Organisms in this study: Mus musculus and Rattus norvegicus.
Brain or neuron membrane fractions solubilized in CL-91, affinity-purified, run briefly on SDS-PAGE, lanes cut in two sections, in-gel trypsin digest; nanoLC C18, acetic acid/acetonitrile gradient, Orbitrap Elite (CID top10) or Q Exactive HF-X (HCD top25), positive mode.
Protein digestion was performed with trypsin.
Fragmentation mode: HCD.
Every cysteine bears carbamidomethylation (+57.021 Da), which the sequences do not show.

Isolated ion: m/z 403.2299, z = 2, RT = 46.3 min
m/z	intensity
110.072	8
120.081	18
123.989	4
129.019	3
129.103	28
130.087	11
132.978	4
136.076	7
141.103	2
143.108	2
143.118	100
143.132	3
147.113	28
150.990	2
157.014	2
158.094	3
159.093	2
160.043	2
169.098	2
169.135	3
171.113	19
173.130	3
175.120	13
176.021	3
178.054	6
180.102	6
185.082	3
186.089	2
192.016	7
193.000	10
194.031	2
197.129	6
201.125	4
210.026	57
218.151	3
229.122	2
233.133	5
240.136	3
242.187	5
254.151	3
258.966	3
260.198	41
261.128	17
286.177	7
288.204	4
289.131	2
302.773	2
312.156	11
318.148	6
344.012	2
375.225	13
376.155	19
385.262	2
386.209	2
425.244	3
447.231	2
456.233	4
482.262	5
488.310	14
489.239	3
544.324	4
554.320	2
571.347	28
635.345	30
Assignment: GLM(ox)LDLK - very strong, 99%
Theoretical neutral mass: 804.4415 Da | Explained intensity: 61% | Backbone bonds with an ion: 5 of 6 | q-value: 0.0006
Ion assignments:
ion	m/z
y1-H2O	129.103
y1-NH3	130.087
a2	143.118
y1	147.113
b2	171.113
int(LD-CO)	201.125
int(LD)	229.122
int(LM(ox)-CO)	233.133
y2-H2O	242.187
b3-CH4SO	254.151
y2	260.198
int(LM(ox))	261.128
b3	318.148
y3	375.225
int(M(ox)LD)	376.155
b5-CH4SO	482.262
y4	488.310
int(LM(ox)LD)	489.239
y5-CH4SO	571.347
y5	635.345